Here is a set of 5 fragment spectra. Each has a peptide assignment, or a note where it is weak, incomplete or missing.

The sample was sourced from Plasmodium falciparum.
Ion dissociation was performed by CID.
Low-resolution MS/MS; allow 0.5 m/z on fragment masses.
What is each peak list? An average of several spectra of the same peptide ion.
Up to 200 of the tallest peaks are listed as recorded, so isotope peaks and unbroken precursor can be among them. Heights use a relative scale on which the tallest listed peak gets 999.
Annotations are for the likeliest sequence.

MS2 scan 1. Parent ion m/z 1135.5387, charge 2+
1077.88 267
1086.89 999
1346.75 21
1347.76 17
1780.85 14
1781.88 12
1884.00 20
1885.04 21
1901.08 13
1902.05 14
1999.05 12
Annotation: -
Possible sequences: no peptide assigned

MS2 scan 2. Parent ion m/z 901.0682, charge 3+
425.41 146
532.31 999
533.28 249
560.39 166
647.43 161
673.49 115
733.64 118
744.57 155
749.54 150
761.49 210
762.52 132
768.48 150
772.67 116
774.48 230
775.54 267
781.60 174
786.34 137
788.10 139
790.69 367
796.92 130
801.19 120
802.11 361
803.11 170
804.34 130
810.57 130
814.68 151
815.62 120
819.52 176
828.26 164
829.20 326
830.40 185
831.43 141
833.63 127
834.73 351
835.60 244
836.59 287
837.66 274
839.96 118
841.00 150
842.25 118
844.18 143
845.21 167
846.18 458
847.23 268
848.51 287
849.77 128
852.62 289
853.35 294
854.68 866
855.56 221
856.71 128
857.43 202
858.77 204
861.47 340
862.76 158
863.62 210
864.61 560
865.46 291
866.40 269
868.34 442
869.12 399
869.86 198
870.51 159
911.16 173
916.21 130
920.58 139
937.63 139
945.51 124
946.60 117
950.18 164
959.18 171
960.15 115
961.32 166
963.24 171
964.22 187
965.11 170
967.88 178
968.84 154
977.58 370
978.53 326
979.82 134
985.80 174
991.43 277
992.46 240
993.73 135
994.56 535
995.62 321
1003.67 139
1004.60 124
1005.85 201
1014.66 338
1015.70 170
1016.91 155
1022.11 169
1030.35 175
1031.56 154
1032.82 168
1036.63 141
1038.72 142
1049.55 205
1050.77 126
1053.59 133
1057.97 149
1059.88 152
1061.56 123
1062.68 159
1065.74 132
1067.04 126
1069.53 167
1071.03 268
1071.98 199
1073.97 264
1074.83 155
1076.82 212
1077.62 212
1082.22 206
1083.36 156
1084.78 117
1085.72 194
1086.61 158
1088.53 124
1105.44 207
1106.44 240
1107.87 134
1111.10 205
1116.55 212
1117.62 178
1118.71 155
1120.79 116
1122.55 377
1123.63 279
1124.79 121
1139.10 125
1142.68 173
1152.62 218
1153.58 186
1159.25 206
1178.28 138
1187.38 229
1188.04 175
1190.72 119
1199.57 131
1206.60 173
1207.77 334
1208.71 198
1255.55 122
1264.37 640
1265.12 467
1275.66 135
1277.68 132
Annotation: y4 532.31, y4 13C 533.28, y5 647.43, y6 761.49, y6 13C 762.52, y13++ 790.69, y14++ 854.68, y8 991.43, b8 994.56, b8 13C 995.62, y9 1105.44, b9 1122.55, b9 13C 1123.63, y19++ 1139.10, y10 1206.60, b20++ 1207.77, b21++ 1264.37, y21++ 1277.68
Possible sequences:
1. FYNLDDIIQDEETNDDNDPFIR	firm
Formula: C117H169N29O45
Theoretical neutral mass: 2700.1827 Da
Explained intensity: 20%
Protein match: Niemann-Pick type C1-related protein (NCR1, Q8I266)
Protein's organism: Plasmodium falciparum

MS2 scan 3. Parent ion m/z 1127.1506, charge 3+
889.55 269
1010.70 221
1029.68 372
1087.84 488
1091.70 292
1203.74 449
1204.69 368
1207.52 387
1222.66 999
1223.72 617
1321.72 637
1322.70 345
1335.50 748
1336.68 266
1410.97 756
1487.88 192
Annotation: y19++ 1087.84, y11 1222.66, y11 13C 1223.72, y12 1321.72, y12 13C 1322.70, b11 1335.50, b11 13C 1336.68, b24++ 1410.97
Possible sequences:
1. EETFNNENDIEGNT(ph)EEIVDTFDALGLNEK	tentative
2. EET(ph)FNNENDIEGNTEEIVDTFDALGLNEK	speculative

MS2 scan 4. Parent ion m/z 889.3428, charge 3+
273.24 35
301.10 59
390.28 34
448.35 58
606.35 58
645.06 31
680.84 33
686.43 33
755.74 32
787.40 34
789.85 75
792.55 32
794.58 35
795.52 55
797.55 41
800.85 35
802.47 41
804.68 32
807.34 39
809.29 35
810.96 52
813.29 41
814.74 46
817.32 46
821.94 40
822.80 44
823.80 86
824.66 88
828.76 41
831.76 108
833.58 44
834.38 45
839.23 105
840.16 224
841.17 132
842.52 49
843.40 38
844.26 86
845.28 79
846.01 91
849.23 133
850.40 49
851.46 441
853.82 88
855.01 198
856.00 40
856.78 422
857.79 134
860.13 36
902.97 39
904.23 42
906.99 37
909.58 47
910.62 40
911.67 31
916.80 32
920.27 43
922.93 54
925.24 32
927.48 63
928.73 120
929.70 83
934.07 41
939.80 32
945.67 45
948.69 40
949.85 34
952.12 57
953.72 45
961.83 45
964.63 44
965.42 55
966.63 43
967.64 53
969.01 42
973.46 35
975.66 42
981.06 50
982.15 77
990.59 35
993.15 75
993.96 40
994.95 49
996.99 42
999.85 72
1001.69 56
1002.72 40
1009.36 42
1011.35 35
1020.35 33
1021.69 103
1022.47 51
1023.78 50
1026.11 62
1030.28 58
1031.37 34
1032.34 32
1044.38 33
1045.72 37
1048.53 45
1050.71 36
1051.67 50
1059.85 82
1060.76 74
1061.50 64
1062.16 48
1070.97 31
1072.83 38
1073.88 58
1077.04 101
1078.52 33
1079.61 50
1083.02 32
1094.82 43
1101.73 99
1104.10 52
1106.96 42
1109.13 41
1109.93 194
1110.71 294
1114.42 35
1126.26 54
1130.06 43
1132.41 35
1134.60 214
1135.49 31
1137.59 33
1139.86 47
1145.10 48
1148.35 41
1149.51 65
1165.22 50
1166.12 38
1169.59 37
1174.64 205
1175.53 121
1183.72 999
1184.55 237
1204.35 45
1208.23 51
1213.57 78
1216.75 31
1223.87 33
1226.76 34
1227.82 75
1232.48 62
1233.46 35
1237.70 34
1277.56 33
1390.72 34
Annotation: b2 301.10, y4 390.28, y6 606.35, b11-H3PO4++ 680.84, y8 849.23, y8 13C 850.40, y21+++ 851.46, p-H3PO4+++ 856.78, y16++ 928.73, y18++ 1059.85, b8 1078.52, y19++ 1109.93, y20-H3PO4++ 1134.60, b9 1149.51, y20-H2O++ 1174.64, y20++ 1183.72, b10 1277.56
Possible sequences:
1. NWFTNFMHAQT(ph)EDDDQTDGEGK	good
Formula: C109H153N30O45PS
Theoretical neutral mass: 2665.0064 Da
Explained intensity: 30%

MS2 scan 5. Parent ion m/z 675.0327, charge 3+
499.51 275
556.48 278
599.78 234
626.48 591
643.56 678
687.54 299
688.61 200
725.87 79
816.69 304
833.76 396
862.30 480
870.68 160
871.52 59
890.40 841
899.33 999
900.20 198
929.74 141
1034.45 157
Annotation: -
Possible sequences: unknown